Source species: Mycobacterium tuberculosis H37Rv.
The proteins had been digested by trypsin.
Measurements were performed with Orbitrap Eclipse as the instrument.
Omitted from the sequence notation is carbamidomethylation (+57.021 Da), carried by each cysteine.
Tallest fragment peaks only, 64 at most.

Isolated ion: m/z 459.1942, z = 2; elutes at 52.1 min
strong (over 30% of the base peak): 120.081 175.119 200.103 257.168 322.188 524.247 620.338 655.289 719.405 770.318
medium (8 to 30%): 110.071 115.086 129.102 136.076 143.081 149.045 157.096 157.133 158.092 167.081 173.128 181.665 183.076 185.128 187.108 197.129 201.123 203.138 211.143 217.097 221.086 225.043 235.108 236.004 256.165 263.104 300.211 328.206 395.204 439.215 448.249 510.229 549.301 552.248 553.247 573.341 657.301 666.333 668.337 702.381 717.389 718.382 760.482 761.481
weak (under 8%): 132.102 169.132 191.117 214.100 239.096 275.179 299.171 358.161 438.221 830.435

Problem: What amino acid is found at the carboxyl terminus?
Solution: R = arginine.

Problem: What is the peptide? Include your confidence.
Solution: FDMGYER (very likely, 95%)

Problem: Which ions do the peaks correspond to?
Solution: 120.081 = F immonium, 655.289 = y5, 175.119 = y1, 770.318 = y6, 524.247 = y4, 235.108 = a2, 263.104 = b2, 136.076 = Y immonium, 158.092 = y1-NH3

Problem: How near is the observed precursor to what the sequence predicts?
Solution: The calculated m/z comes out at 459.1947, for an error of -1.1 ppm.

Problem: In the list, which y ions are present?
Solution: y1, y4, y5 and y6.

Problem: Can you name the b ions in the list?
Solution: b2.

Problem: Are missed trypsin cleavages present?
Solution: No, none.